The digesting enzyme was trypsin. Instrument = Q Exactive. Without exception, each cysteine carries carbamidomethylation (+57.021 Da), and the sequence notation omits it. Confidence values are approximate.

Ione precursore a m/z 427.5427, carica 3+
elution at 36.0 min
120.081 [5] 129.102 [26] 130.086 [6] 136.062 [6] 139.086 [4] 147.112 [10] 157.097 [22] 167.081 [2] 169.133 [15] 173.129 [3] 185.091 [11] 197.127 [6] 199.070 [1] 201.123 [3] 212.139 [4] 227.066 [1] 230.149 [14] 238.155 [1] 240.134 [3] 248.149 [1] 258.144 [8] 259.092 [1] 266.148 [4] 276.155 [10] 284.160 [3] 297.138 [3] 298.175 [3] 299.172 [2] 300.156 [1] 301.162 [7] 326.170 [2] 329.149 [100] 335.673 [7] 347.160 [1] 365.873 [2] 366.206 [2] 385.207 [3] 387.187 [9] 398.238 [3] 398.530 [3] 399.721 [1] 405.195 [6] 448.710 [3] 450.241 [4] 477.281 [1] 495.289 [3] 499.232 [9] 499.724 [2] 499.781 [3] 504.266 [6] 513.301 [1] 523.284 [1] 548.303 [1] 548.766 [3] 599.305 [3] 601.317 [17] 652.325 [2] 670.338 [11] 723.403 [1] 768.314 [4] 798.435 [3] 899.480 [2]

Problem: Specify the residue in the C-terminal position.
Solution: K (lysine).

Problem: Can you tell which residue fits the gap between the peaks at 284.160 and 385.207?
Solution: A difference of 101.047 is observed; it matches threonine (T), residue mass 101.048.

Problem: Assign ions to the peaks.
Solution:
* 129.102 = y1-H2O
* 130.086 = y1-NH3
* 147.112 = y1
* 157.097 = a2
* 167.081 = b2-H2O
* 169.133 = int(PV-CO)
* 173.129 = int(VT-CO)
* 185.091 = b2
* 197.127 = int(PV)
* 201.123 = int(VT)
* 212.139 = int(TK-H2O)
* 230.149 = int(TK)
* 248.149 = b5-H2O^2
* 258.144 = y2-H2O
* 259.092 = int(EE)
* 266.148 = b3-H2O
* 276.155 = y2
* 284.160 = b3
* 298.175 = int(PVT)
* 301.162 = y5^2
* 326.170 = int(PVE)
* 335.673 = y6-H3PO4^2
* 385.207 = b4
* 387.187 = y3-H2O
* 398.530 = y10^3
* 399.721 = y7-H3PO4^2
* 405.195 = y3
* 448.710 = y7^2
* 450.241 = y8-H3PO4^2
* 495.289 = b5-H2O
* 499.232 = y8^2
* 499.781 = y9-H3PO4^2
* 504.266 = y4
* 513.301 = b5
* 548.303 = y10-H3PO4^2
* 548.766 = y9^2
* 601.317 = y5
* 670.338 = y6-H3PO4
* 768.314 = y6
* 798.435 = y7-H3PO4
* 899.480 = y8-H3PO4

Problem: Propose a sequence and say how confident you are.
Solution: SPVTKS(ph)PVEEK
Confidence: 0.99